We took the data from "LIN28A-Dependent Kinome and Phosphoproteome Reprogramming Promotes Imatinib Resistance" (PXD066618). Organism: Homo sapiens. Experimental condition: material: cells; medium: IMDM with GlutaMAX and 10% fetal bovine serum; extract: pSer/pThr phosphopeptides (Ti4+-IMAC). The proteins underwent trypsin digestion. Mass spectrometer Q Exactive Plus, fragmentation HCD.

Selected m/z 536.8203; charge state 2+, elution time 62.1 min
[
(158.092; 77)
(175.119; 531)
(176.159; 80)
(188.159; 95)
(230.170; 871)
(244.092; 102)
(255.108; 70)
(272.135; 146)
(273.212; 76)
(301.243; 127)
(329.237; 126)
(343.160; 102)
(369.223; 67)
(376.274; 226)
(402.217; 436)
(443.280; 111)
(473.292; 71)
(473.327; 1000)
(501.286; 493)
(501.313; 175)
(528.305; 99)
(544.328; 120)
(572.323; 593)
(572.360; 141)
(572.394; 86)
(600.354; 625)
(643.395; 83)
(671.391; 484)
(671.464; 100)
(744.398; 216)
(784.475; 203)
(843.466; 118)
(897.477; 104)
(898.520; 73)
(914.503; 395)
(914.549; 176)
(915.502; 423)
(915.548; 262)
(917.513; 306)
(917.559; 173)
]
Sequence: (+229.16)-VNEVLNR - 0.99
Mods: a TMT 6/10/11-plex tag on the N-terminus
Calculated mass: 1071.6239 Da
Intensity explained: 42%
Bond coverage: 6 of 6
Source protein: GTP-binding protein 4 (GTPBP4, Q9BZE4)
Location: 353-359
Species: Homo sapiens
Observed mass: 1071.626 Da
Order taken from the database: none
Matched peaks: 175.12 y1, 501.31 y4, 744.40 y6, 329.24 b1, 443.28 b2, 572.32 b3, 671.39 b4, 784.48 b5, 898.52 b6, 158.09 y1-NH3, 272.14 y2-NH3, 301.24 a1, 544.33 a3, 643.40 a4, 528.31 precursor-NH3^2, 343.16 internal NEV, 230.17 intact tag